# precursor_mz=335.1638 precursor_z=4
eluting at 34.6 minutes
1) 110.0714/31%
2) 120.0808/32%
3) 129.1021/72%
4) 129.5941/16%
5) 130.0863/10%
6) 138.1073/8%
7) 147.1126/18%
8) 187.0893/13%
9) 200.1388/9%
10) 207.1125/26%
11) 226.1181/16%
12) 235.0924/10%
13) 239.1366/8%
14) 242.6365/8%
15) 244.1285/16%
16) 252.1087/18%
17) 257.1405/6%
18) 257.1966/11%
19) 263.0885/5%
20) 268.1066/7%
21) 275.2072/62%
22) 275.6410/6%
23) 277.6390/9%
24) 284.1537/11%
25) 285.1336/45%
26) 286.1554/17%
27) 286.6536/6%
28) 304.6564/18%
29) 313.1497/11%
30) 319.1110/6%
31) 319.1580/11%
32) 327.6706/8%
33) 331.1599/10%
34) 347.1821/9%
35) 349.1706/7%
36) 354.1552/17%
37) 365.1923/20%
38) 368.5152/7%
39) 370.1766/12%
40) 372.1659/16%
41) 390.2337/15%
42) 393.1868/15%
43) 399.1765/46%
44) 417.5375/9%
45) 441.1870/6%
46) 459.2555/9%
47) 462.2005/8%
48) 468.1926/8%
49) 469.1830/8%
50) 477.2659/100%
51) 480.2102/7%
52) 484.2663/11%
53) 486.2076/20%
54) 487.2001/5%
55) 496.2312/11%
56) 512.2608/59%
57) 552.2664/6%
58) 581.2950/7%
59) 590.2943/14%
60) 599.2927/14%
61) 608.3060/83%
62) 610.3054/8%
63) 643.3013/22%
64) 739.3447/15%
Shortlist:
- SFHNLMMSDKK - high, 99%
Chemical formula: C57H92N16O17S2
Calculated mass: 1336.6268 Da
Protein match: Inositol 1,4,5-trisphosphate-gated calcium channel ITPR3 (ITPR3, Q14573)
Protein positions: 1771-1781
Precursor neutral mass: 1336.626 Da
Order not fixed by the main ion series: none
Fragment assignments:
147.1126: y1
275.2072: y2
138.1073: y2++
390.2337: y3
477.2659: y4
239.1366: y4++
608.3060: y5
304.6564: y5++
739.3447: y6
370.1766: y6++
552.2664: y9++
368.5152: y9+++
417.5375: y10+++
372.1659: b3
486.2076: b4
599.2927: b5
129.1021: y1-H2O
130.0863: y1-NH3
257.1966: y2-H2O
129.5941: y2-NH3++
459.2555: y4-H2O
590.2943: y5-H2O
354.1552: b3-H2O
469.1830: b4-NH3
235.0924: b4-NH3++
207.1125: a2
244.1285: int. DK
252.1087: int. HN
257.1405: int. FH-CO
263.0885: int. MM
285.1336: int. FH
313.1497: int. SDK-H2O
331.1599: int. SDK
365.1923: int. HNL
399.1765: int. FHN
462.2005: int. MSDK
496.2312: int. HNLM
512.2608: int. FHNL
110.0714: imm. H
120.0808: imm. F

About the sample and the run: The origin of the sample is Homo sapiens. The proteins underwent trypsin digestion. Note that fragmentation was by HCD.